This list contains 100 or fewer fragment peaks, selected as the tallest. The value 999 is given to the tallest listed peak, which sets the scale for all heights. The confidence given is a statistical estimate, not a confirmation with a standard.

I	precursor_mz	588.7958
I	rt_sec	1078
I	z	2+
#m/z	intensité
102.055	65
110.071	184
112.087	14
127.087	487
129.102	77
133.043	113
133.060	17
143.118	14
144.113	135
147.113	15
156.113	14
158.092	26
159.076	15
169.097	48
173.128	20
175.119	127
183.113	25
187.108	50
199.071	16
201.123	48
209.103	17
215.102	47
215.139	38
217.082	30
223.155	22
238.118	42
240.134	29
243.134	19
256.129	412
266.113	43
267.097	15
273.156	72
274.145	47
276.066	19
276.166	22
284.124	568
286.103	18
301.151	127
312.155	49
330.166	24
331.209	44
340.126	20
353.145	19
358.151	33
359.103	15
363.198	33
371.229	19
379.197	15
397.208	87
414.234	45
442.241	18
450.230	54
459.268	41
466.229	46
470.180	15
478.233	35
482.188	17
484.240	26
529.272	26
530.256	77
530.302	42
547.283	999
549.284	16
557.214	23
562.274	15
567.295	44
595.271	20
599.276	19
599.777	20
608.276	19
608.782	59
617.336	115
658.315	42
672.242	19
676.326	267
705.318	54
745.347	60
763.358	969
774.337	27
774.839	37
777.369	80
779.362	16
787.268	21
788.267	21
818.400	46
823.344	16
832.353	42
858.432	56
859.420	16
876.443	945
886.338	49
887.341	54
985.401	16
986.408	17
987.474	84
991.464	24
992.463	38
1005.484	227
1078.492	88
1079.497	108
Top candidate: (+43.01)-KELSEPSSTR
Confidence: 98%
Modified residues: carbamylation on the N-terminus
Molecular formula: C47H81N15O20
Backbone bonds with an ion: 9 of 9
From protein: Carbamoyl-phosphate synthase [ammonia], mitochondrial (CPS1, P31327)
Position in protein: 841-850
Protein's organism: Homo sapiens
Order not shown by the fragments: none
Marked peaks: 102.055: immonium E; 112.087: immonium R-17; 144.113: a1; 158.092: y1-17; 173.128: internal LS-28; 175.119: y1; 183.113: internal LS-18; 199.071: internal SE-18; 201.123: internal LS; 215.139: internal EL-28; 217.082: internal SE; 243.134: internal EL; 273.156: a2; 274.145: y5^2; 276.166: y2; 284.124: b2-17; 301.151: b2; 312.155: internal ELS-18; 330.166: internal ELS; 363.198: y3; 397.208: b3-17; 414.234: b3; 450.230: y4; 484.240: b4-17; 529.272: y5-18; 530.256: y5-17; 547.283: y5; 658.315: y6-18; 676.326: y6; 745.347: y7-18; 763.358: y7; 858.432: y8-18; 859.420: y8-17; 876.443: y8; 987.474: y9-18; 1005.484: y9

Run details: Sample from Homo sapiens. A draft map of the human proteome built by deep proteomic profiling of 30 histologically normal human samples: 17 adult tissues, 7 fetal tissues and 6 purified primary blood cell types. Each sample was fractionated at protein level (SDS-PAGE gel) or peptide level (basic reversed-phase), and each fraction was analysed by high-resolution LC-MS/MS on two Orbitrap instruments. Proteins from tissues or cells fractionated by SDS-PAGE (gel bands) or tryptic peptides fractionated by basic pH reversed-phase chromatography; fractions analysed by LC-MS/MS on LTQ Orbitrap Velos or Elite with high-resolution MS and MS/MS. Sample conditions: clinical group: histologically normal; time: adult; material: liver; extract: SDS-PAGE gel protein fractionation; method: gel fractionation, LTQ Orbitrap Velos; fraction: 16. Cleaved with trypsin. Dissociation method: HCD.